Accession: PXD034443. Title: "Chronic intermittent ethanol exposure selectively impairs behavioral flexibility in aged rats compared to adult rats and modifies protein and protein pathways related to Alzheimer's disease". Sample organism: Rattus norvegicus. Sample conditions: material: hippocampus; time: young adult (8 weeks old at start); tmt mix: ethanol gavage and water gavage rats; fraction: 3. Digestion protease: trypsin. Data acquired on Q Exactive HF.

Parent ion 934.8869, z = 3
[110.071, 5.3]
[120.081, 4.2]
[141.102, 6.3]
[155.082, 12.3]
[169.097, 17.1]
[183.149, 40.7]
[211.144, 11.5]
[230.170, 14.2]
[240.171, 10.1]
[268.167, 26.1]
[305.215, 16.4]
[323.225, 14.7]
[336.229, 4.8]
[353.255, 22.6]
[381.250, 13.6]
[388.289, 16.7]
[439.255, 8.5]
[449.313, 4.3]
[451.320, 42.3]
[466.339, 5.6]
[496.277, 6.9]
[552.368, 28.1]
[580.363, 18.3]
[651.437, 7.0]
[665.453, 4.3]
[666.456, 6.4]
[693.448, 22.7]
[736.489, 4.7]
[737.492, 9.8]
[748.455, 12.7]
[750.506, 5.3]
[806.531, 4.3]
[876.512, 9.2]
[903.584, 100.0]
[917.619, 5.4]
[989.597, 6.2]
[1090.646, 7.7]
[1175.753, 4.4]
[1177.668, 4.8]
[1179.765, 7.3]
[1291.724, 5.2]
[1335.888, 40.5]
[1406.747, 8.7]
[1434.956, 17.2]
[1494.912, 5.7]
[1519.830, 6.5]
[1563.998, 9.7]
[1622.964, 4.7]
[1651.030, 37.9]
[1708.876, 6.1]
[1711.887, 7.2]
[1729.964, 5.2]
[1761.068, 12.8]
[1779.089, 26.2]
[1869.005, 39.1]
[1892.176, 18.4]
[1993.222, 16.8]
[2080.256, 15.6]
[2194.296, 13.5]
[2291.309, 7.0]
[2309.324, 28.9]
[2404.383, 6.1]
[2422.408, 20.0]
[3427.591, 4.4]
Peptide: IGPILDNSTLQSEVK[TMTpro]PILEK[TMTpro] [0.99]
PTMs: a TMTpro tag on K15 and a TMTpro tag on K20
Molecular formula: C114[13C]14H218N26[15N]4O38
Calculated mass: 2801.6399 Da
Cleavages seen: 17 of 19
Observed mass: 2801.639 Da
Peak assignments: 451.320: y_1; 580.363: y_2; 693.448: y_3; 806.531: y_4; 903.584: y_5; 1335.888: y_6; 1434.956: y_7; 1563.998: y_8; 1651.030: y_9; 1779.089: y_10; 1892.176: y_11; 1993.222: y_12; 2080.256: y_13; 2194.296: y_14; 2309.324: y_15; 2422.408: y_16; 268.167: b_3; 381.250: b_4; 1761.068: y_10-H2O; 2291.309: y_15-H2O; 2404.383: y_16-H2O; 240.171: a_3; 353.255: a_4; 155.082: internal GP; 183.149: internal PI-CO; 211.144: internal PI; 439.255: internal PILD; 748.455: internal SEVK[TMTpro]; 305.215: whole tag